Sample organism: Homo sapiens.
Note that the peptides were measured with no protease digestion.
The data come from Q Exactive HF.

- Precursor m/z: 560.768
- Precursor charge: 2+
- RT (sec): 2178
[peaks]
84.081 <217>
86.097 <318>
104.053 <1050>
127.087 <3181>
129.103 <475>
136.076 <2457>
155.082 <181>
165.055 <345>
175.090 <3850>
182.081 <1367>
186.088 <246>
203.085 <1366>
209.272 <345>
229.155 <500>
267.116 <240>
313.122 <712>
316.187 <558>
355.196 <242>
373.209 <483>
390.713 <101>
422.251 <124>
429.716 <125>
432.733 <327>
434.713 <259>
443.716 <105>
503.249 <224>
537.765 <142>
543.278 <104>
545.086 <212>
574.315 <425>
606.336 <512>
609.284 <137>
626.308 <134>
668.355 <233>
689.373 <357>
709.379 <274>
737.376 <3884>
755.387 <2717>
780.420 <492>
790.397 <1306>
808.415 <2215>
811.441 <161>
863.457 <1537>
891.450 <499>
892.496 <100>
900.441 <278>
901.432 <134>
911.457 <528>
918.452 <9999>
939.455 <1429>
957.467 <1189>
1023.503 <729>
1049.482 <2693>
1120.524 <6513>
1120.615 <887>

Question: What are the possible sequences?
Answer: AMYSRKAMY
Estimated probability: 99%

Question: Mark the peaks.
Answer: imm. K-NH3 84.081 | imm. M 104.053 | imm. Y 136.076 | a2 175.090 | y1 182.081 | b2 203.085 | y2 313.122 | b5 609.284 | y5 668.355 | a6 709.379 | b6 737.376 | y6 755.387 | a7 780.420 | b7-H2O 790.397 | b7 808.415 | y7-H2O 900.441 | y7-NH3 901.432 | a8 911.457 | y7 918.452 | b8 939.455 | y8 1049.482 | precursor 1120.524

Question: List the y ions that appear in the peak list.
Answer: y1, y2, y5, y6, y7 and y8.